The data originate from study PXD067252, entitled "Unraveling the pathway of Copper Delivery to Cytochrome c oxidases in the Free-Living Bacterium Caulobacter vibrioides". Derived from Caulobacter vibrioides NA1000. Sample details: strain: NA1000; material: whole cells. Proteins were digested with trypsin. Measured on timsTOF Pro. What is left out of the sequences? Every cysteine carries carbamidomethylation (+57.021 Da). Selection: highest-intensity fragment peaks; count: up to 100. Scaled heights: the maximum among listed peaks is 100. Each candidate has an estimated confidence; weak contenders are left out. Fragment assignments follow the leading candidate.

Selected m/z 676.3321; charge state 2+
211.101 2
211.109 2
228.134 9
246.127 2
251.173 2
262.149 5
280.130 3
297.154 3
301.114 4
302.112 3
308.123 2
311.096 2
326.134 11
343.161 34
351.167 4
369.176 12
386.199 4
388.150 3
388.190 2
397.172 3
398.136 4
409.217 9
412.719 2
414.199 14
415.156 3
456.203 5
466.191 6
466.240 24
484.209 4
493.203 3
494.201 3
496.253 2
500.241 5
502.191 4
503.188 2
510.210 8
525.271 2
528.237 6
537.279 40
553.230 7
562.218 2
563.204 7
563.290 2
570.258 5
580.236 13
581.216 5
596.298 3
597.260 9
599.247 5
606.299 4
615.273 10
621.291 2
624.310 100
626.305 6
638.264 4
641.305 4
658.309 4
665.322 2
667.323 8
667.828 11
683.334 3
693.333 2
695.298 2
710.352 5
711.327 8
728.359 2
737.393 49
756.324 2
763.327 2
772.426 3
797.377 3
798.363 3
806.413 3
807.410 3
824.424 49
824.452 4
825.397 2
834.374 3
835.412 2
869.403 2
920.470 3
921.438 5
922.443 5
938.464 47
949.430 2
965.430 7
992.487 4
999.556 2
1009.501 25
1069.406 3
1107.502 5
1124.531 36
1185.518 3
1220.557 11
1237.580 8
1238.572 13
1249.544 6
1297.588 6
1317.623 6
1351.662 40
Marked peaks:
624.31,y6
737.39,y7
824.42,y8
938.46,y9
537.28,y5
1351.66,prec
1124.53,y11
343.16,b3
1009.50,y10
466.24,y4
414.20,b4
1238.57,y12
326.13,b3-NH3
667.83,prec-NH3++
1220.56,y12-H2O
615.27,b6
228.13,b2
597.26,b6-H2O
409.22,y3
667.32,prec-H2O++
711.33,b7-NH3
528.24,b5
922.44,y9-NH3 13C
1107.50,y11-NH3
262.15,y2
921.44,y9-NH3
710.35,b7-H2O
606.30,y6-H2O
301.11,internal-NDA
992.49,y10-NH3
798.36,b8-NH3
807.41,y8-NH3
920.47,y9-H2O
415.16,internal-NDAN
397.17,b4-NH3
797.38,b8-H2O
806.41,y8-H2O
412.72,y8++
728.36,b7
496.25,y10-H2O++
211.11,b2-NH3
869.40,b9-NH3
First choice: LNDANSLSAGFSR, very strong
Mods: none | Calculated monoisotopic mass: 1350.6528 Da | Mass error: -2.3 ppm | Matched intensity: 73% | Species: Caulobacter vibrioides | Neutral mass: 1350.650 Da | Order not shown by the fragments: S12-R13